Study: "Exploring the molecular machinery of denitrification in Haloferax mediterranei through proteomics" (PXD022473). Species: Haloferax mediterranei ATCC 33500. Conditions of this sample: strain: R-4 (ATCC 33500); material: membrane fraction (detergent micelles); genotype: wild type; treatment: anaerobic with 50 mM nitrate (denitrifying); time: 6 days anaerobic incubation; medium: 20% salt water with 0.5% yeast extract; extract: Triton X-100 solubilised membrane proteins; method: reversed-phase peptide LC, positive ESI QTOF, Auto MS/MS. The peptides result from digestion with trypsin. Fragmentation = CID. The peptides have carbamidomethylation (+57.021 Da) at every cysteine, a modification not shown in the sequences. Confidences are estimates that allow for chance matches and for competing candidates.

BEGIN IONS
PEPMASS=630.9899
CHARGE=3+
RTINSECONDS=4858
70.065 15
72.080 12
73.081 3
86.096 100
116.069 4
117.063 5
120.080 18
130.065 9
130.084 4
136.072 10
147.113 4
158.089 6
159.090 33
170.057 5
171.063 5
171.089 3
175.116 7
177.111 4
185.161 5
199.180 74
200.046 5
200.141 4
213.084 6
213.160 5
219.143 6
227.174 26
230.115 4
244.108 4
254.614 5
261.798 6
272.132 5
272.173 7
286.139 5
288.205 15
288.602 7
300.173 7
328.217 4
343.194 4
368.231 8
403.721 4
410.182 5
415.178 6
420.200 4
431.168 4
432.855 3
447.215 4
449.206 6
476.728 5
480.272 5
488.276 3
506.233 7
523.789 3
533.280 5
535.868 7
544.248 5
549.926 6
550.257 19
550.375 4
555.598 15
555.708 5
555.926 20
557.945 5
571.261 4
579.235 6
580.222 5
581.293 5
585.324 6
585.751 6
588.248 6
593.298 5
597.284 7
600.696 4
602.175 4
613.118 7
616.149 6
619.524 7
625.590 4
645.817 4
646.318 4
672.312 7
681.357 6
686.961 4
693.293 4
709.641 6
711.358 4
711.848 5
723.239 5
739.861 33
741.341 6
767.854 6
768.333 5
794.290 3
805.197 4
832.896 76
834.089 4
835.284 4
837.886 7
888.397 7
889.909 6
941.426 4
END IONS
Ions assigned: 175.116 is y1 | 288.205 is y2 | 488.276 is y4 | 585.324 is y5 | 480.272 is y8²⁺ | 523.789 is y9²⁺ | 581.293 is y10²⁺ | 645.817 is y11²⁺ | 711.358 is y12²⁺ | 739.861 is y13²⁺ | 832.896 is y14²⁺ | 555.598 is y14³⁺ | 227.174 is b2 | 199.180 is a2 | 244.108 is WG internal | 70.065 is immonium P | 86.096 is immonium L/I | 120.080 is immonium F | 159.090 is immonium W | 646.318 is y11²⁺+i
Putative IDs:
* IIWGMEDSAFRPAELR 0.99
Modifications: none
Molecular formula: C85H131N23O24S
Theoretical neutral mass: 1889.9458 Da
Matched intensity: 50%
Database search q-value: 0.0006
Source protein: Alpha/beta fold hydrolase (mhpC, I3R766)
Measured neutral mass: 1889.948 Da
Order not fixed by the main ion series: A9-R11, A13-E14